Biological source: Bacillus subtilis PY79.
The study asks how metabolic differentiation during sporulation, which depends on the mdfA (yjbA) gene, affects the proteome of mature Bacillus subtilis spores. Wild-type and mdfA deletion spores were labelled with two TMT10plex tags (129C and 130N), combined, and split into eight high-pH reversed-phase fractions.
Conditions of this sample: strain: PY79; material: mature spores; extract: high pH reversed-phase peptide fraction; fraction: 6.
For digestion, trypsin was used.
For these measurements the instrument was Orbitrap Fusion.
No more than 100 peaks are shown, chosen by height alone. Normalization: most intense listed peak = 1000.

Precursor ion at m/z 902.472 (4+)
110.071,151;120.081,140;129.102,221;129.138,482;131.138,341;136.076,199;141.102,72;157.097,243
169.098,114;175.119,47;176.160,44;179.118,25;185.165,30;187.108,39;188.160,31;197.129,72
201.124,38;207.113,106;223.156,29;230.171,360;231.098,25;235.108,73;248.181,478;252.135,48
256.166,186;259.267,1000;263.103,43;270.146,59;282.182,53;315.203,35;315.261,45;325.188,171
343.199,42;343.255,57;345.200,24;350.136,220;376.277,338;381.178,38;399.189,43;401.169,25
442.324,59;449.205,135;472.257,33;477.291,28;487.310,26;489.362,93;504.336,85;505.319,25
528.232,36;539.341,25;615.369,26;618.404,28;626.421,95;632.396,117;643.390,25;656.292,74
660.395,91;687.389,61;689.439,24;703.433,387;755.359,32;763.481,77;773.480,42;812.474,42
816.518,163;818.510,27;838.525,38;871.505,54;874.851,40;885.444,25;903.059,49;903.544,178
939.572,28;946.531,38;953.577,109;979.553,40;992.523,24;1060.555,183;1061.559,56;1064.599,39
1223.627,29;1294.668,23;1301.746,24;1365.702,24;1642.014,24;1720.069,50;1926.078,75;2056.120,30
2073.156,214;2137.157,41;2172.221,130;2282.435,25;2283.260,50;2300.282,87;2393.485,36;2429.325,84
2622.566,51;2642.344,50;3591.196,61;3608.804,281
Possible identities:
1) [TMT6plex]-LVW[Dioxidation]LGDDYAALNTNEDGVVYFNIHHIK[TMT6plex] [0.40]
Measured neutral mass: 3605.859 Da
Fragment annotation: [(376.277, "y1"), (489.362, "y2"), (626.421, "y3"), (763.481, "y4"), (343.255, "b1"), (442.324, "b2"), (660.395, "b3"), (773.480, "b4"), (1060.555, "b7"), (1223.627, "b8"), (1294.668, "b9"), (1365.702, "b10"), (315.261, "a1"), (632.396, "a3"), (256.166, "int(AAL)"), (350.136, "int(DYA)"), (401.169, "int(LGDD)"), (110.071, "imm(H)"), (120.081, "imm(F)"), (136.076, "imm(Y)"), (230.171, "intact tag"), (129.138, "reporter ion"), (131.138, "reporter ion"), (1061.559, "b7 iso1")]